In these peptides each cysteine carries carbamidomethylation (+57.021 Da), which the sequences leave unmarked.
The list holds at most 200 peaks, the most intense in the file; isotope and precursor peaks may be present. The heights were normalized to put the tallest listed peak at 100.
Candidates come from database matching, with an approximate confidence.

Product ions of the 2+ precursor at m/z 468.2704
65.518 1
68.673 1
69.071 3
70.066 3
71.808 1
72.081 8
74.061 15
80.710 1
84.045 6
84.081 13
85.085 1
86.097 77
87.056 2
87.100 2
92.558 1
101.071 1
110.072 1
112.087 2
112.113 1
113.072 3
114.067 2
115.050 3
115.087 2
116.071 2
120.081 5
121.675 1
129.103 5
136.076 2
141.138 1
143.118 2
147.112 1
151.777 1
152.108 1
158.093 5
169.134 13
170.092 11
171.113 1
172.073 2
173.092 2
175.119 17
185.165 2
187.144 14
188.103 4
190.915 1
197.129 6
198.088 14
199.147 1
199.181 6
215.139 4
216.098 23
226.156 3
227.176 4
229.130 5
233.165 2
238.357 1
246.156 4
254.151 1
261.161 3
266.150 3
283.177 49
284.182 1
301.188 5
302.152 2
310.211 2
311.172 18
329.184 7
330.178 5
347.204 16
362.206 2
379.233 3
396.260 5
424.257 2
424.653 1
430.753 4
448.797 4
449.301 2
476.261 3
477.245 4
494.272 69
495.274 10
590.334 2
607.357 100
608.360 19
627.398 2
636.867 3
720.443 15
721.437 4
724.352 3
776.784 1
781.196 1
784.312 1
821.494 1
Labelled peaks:
175.119  y1 +R
246.156  y2 +A
347.204  y3 +T
494.272  y4 +F
607.357  y5 +L
720.443  y6 +I
821.494  y7 +T
115.050  b2 +GG
216.098  b3 +T
329.184  b4 +I
158.093  y1-NH3
229.130  y2-NH3
330.178  y3-NH3
476.261  y4-H2O
477.245  y4-NH3
590.334  y5-NH3
430.753  y8-H2O(2+)
198.088  b3-H2O
311.172  b4-H2O
424.257  b5-H2O
87.056  a2
188.103  a3
301.188  a4
173.092  int. TA
187.144  int. TI-CO
197.129  int. TI-H2O
199.181  int. IL-CO
215.139  int. TI
227.176  int. IL
233.165  int. LF-CO
261.161  int. LF
362.206  int. LFT
74.061  imm(T)
86.097  imm(L/I)
112.087  imm(R-NH3)
120.081  imm(F)
87.100  imm(L/I) M+1
495.274  y4 M+1
608.360  y5 M+1
First choice: GGTILFTAR (firm, 99%)
Modifications: none
Molecular formula: C42H70N12O12
Error: +2.8 ppm
Intensity explained: 72%
Cleavages seen: 7 of 8
Measured neutral mass: 934.526 Da
Order taken from the database: none

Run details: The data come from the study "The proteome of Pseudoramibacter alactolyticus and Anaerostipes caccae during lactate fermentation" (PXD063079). Species listed for the study: Anaerostipes caccae and Pseudoramibacter alactolyticus. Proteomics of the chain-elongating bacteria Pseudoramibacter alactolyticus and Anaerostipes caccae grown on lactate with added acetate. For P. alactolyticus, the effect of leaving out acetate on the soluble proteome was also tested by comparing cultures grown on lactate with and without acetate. Recorded for this sample: material: cells; time: mid-exponential phase. Cleavage enzyme: trypsin. Instrument used: Q Exactive. Fragmentation used: HCD.